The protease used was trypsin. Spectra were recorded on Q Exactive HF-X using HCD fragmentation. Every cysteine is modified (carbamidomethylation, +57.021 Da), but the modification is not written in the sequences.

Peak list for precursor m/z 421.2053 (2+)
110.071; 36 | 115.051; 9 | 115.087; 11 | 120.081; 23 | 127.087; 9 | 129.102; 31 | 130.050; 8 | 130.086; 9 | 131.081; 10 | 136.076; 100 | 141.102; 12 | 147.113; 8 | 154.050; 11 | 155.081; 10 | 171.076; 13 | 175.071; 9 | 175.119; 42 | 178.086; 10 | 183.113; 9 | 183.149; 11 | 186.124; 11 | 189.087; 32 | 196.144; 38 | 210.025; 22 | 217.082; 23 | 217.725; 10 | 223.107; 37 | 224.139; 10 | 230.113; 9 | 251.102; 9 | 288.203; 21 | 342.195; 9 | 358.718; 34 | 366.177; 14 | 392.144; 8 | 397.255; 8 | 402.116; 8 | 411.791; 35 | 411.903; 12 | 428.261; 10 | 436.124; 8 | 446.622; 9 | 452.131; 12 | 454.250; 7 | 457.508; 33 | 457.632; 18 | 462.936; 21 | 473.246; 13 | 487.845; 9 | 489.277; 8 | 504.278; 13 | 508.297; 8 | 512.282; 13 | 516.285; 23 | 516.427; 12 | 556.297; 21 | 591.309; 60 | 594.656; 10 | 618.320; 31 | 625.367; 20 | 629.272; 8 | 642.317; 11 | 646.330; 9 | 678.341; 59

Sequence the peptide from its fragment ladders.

Given a precursor m/z of 421.2053 and a charge of 2+, the neutral mass equals 840.396 Da.

y series, C-terminal end first, starting from the mass of water plus a proton (19.018):
y1 175.119: +156.101 = R
y2 288.203: +113.084 = L/I
y4 504.278: +216.075 = a gap that could be D + T, or E + S
y5 591.309: +87.031 = S
y6 678.341: +87.032 = S
Gap from the last y ion to MH+: 163.06 = Y

These steps get as far as YSS[216.075 Da]LR, leaving the gaps open. L stands for leucine or isoleucine, which have the same mass.

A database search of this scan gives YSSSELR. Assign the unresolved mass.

The gap of 216.075 is SE, calculated 216.075.
Calculated mass 840.398 Da; observed 840.396 Da.

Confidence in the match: firm, 99%
Peak assignments: imm. Y at 136.076 | y1 at 175.119 | a2 at 223.107 | b2 at 251.102 | y2 at 288.203 | y4 at 504.278 | y5 at 591.309 | y6 at 678.341